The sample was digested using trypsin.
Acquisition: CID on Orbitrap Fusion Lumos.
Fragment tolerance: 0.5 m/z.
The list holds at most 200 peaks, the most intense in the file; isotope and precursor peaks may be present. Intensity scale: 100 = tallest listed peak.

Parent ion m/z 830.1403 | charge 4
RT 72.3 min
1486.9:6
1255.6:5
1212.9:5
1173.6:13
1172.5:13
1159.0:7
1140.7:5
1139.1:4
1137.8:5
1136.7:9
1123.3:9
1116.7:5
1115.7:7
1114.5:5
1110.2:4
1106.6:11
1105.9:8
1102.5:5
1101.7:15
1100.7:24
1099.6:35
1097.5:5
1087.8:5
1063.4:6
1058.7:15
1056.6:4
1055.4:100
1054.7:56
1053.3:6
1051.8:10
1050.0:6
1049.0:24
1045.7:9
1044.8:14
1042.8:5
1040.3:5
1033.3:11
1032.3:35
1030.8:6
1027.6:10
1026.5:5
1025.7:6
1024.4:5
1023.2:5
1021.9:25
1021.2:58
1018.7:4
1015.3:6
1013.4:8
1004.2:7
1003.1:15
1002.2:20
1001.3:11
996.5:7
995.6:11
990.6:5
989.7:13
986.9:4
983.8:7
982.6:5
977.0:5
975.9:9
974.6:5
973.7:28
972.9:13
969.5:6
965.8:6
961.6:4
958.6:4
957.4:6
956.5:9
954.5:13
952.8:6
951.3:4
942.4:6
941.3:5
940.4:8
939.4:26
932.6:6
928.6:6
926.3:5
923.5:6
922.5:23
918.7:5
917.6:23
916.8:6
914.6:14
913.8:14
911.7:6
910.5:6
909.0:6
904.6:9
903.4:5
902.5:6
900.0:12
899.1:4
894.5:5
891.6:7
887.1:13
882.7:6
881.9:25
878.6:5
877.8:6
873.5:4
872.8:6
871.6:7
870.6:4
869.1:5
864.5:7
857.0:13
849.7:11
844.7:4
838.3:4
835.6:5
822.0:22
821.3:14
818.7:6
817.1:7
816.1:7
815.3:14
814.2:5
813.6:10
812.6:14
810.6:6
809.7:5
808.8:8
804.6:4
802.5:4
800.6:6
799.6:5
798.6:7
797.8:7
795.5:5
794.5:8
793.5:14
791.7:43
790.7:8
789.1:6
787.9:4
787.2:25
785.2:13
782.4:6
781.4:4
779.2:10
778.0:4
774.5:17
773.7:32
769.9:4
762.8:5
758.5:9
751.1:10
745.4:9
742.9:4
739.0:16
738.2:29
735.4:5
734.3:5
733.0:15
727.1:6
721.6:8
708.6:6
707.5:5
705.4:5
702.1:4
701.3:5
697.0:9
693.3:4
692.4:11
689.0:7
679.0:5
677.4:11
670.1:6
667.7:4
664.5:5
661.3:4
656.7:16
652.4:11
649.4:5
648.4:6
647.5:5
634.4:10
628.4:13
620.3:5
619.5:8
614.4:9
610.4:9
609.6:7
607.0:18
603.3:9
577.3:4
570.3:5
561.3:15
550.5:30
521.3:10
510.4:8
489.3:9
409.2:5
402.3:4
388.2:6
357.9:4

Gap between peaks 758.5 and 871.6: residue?
The two peaks differ by 113.1; this matches leucine or isoleucine (L/I), residue mass 113.1.

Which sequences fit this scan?
GVTGSGYEGHYFWDSEAYVIPMLTFTHPR
Confidence in the match: very high, 99%

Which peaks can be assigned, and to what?
409.2 → y3
510.4 → y4
758.5 → y6
871.6 → y7
1099.6 → y9
550.5 → y9^2
607.0 → y10^2
773.7 → y13^2
1032.3 → y17^2
791.7 → y19^3
1021.2 → y26^3
1054.7 → y27^3
402.3 → b5
628.4 → b12^2
779.2 → b14^2
887.1 → b16^2
922.5 → b17^2
1100.7 → y9+i

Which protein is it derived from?
Trehalose phosphorylase (H641_01868, U1GMM3), residues 366 to 394; it is shared, with other genes numbering 1.

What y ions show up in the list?
y3, y4, y6, y7, y9, y10, y13, y17, y19, y26 and y27.

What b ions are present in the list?
b5, b12, b14, b16 and b17.

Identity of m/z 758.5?
The identity of the m/z 758.5 peak is y6: the last 6 residues (TFTHPR), charge 1+.